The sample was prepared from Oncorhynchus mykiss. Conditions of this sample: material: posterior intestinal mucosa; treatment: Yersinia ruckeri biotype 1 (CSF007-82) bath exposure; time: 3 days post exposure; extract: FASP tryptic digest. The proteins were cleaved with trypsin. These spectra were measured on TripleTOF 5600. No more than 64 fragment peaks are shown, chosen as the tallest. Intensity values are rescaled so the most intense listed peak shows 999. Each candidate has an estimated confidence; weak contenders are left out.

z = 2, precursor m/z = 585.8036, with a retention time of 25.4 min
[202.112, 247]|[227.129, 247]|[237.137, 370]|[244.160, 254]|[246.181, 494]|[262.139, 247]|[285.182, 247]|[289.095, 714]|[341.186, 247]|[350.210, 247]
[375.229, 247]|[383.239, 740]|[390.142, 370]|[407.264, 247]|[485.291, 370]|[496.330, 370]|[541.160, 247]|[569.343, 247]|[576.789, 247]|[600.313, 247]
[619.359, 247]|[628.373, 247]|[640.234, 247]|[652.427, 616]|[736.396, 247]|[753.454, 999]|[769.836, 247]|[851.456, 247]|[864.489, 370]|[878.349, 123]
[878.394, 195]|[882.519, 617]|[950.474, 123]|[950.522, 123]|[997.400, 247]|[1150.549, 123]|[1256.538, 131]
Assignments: y2 = 246.18, b2 = 289.10, y3 = 383.24, a3 = 390.14, y4 = 496.33, precursor-H2O++ = 576.79, y6 = 652.43, y7 = 753.45, y8-H2O = 864.49, y8 = 882.52
Interpretation: C(+57.02)QETGVIHVK [99%]
Modified residues: carbamidomethylation on C1; Calculated mass: 1169.5863 Da; Precursor error: +5.4 ppm; Matched intensity: 47%; Order not fixed by the main ion series: C1-Q2, G5-V6, V9-K10